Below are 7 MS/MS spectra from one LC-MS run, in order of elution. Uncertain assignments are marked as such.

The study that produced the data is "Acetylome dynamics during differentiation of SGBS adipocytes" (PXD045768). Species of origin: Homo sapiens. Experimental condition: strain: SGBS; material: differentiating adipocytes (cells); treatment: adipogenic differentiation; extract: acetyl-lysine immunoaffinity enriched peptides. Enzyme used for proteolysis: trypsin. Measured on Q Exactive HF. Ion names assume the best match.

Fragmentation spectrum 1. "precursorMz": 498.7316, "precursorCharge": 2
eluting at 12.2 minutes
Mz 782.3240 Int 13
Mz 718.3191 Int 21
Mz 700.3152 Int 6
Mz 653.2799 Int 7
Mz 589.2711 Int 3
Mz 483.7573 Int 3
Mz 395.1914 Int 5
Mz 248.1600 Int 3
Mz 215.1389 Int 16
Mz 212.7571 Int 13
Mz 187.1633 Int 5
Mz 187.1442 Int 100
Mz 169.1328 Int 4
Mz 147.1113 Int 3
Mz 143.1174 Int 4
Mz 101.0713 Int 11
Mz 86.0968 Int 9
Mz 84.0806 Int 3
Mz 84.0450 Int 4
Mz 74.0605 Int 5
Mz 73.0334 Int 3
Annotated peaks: y1 +K 147.1113 | y2 +T 248.1600 | y3 +M[Oxidation] 395.1914 | y5 +EE 653.2799 | y6 +E 782.3240 | b2 +TL 215.1389 | y6-CH4SO 718.3191 | a1 74.0605 | a2 187.1442 | immonium E-H2O 84.0450 | immonium K-NH3 84.0806 | immonium L/I 86.0968
Assignment: TLEEEM[Oxidation]TK (0.99)
Elemental formula: C40H69N9O18S
Calculated mass: 995.4481 Da
Precursor error: +0.5 ppm

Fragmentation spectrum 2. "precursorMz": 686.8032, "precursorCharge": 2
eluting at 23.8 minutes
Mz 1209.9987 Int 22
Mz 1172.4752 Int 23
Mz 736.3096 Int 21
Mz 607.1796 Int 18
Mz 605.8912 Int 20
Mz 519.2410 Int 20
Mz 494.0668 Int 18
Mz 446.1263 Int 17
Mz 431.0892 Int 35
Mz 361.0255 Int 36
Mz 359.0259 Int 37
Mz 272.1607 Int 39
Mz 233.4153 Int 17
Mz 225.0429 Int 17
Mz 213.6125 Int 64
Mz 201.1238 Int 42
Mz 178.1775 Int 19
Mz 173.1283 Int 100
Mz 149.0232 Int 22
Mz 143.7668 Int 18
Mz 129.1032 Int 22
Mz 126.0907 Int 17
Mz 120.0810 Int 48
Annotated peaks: y7 736.3096 | y11 1172.4752 | b2 +TV 201.1238 | b3 +A 272.1607 | y1-H2O 129.1032 | a2 173.1283
Assignment: TVAMAYC[Carbamidomethyl]GSGNNK (0.75)

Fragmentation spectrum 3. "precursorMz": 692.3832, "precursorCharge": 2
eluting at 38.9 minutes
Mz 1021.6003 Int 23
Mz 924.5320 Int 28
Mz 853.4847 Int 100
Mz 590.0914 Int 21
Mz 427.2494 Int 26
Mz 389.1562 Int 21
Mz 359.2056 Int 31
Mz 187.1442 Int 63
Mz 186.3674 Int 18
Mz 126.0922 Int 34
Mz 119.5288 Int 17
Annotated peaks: y3 +PSR 359.2056 | y9 853.4847 | y9++ 427.2494 | y10 +A 924.5320 | a2 187.1442
Assignment: TLSGTAPAAGVVPSR (0.60)

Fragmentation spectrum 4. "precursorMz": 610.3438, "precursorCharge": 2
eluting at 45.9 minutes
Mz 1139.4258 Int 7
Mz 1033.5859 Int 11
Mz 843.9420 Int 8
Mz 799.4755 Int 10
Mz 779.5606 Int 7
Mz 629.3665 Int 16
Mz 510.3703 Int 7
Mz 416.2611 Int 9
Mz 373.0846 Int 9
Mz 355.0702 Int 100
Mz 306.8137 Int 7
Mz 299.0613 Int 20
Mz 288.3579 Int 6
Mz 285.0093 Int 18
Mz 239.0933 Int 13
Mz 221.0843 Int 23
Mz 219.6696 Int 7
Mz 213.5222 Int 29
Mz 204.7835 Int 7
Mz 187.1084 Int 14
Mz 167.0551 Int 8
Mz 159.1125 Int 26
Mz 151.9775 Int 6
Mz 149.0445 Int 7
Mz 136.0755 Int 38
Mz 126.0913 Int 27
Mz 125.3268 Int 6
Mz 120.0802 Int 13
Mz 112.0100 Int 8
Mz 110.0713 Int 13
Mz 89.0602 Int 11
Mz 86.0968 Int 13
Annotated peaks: y4 416.2611 | y6 +NV 629.3665 | y7 +K[Acetyl] 799.4755 | y9 +AY 1033.5859 | b2 +SV 187.1084 | a2 159.1125 | immonium L/I 86.0968 | immonium K(ac)-NH3 126.0913 | immonium Y 136.0755
Assignment: SVAYK[Acetyl]NVIGAR (0.75)

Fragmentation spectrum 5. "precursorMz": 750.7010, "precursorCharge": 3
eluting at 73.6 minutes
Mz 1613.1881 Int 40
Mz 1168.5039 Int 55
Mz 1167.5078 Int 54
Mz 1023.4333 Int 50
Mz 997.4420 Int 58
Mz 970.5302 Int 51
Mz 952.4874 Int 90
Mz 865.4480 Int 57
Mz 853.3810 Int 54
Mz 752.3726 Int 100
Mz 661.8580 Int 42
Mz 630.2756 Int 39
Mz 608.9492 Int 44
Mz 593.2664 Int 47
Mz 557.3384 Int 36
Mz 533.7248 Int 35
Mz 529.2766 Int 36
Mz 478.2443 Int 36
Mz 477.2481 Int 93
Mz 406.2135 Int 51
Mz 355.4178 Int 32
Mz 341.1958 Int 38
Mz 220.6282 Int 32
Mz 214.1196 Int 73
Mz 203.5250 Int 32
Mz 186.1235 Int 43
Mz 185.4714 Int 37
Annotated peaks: y3 +MQK 406.2135 | y4 +A 477.2481 | y6 +FQ 752.3726 | y7 +L 865.4480 | y8 +S 952.4874 | b4 478.2443 | b5 +D 593.2664 | b7 +PY 853.3810 | b9 +SG 997.4420 | b10-H2O++ 533.7248 | b11-H2O 1167.5078 | b11-NH3 1168.5039
Assignment: TGYRDPYSGSTISLFQAMQK (0.90)
Elemental formula: C99H152N26O32S
Calculated mass: 2249.0787 Da
Precursor error: +1.1 ppm

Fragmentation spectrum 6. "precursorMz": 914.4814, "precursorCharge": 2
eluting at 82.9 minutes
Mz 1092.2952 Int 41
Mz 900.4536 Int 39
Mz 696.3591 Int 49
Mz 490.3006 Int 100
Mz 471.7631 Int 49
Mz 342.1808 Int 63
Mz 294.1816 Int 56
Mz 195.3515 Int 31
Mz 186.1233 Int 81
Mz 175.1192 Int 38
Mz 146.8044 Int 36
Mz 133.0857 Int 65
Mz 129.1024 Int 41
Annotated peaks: y2 +FK 294.1816 | y4 +PV 490.3006 | b7 696.3591 | y1-H2O 129.1024
Assignment: ADPLGLEAEK[Acetyl]DGVPVFK selected as M+1 (0.55)

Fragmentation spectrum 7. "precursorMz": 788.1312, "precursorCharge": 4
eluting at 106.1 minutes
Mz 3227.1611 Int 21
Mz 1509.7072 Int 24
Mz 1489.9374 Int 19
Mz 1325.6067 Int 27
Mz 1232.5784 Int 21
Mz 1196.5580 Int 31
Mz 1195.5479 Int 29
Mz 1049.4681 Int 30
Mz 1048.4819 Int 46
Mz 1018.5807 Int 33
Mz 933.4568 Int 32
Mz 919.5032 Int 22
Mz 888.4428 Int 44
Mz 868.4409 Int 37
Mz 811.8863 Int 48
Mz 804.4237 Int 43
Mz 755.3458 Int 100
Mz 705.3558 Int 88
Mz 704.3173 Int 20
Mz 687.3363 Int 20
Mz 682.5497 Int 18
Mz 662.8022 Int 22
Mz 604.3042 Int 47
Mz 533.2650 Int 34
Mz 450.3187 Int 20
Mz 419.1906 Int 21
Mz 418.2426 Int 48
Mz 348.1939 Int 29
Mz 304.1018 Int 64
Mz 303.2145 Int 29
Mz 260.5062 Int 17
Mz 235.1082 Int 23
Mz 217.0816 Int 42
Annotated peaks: y2 +RK 303.2145 | y3 +D 418.2426 | y4 +D 533.2650 | y5 +A 604.3042 | y6 +T 705.3558 | y7 +V 804.4237 | y8 +E 933.4568 | y9 +D 1048.4819 | y10 +F 1195.5479 | y11++ +E 662.8022 | y13 +GQ 1509.7072 | y13++ 755.3458 | y14++ +L 811.8863 | y15++ +I 868.4409 | b2 +SE 217.0816 | y6-H2O 687.3363 | b6-H2O 704.3173 | int(SF) 235.1082 | int(ISF) 348.1939 | y10 isotope 1196.5580
Assignment: SESTFK[Acetyl]NTEISFILGQEFDEVTADDRK selected as M+1 (0.99)
Elemental formula: C137H210N34O51
Calculated mass: 3147.4884 Da